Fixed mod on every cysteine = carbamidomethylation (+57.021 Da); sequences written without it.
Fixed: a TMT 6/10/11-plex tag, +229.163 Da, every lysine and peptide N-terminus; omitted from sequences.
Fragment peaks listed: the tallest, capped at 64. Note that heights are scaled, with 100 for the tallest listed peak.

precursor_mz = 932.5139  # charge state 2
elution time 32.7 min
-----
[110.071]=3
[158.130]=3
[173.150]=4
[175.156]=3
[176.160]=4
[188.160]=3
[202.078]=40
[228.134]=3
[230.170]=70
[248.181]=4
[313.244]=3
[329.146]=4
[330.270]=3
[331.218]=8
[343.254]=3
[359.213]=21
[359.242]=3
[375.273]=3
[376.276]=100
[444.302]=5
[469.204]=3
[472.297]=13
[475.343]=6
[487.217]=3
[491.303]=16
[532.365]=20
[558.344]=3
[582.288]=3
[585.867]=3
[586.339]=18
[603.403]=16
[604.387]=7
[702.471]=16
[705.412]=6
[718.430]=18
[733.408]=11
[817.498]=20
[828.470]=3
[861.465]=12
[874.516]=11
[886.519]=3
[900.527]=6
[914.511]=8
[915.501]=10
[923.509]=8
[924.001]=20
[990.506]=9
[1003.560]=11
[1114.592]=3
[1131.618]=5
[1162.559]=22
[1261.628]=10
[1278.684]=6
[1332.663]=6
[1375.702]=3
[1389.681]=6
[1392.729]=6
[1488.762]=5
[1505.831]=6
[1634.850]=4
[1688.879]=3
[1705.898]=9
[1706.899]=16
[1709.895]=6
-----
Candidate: ELNFQEGDVAGVK
Estimated confidence: high
Modified residues: only the fixed ones; Error: -0.6 ppm; Explained intensity: 70%; Neutral mass: 1863.013 Da
Peaks accounted for: 376.276 [y1] | 230.170 [whole tag] | 1162.559 [b8] | 359.213 [b1] | 924.001 [p-NH3^2] | 817.498 [y6] | 532.365 [y3] | 586.339 [b3] | 603.403 [y4] | 702.471 [y5] | 472.297 [b2] | 861.465 [b5] | 733.408 [b4] | 874.516 [y7] | 1003.560 [y8] | 1261.628 [b9] | 990.506 [b6] | 331.218 [a1] | 923.509 [p-H2O^2] | 1389.681 [b11] | 1332.663 [b10] | 1278.684 [y10] | 475.343 [y2] | 705.412 [a4] | 1392.729 [y11] | 1488.762 [b12] | 1131.618 [y9] | 444.302 [a2] | 558.344 [a3] | 1114.592 [y9-NH3] | 228.134 [int(LN)] | 1375.702 [y11-NH3]

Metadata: Organism of origin: Chryseobacterium sp. P567. Conditions of this sample: strain: WX1; material: cells; time: 24 h; medium: doxycycline degradation medium. The protein sample was treated with trypsin for digestion. Peptides were fragmented with HCD and the spectra were recorded on Orbitrap Exploris 480.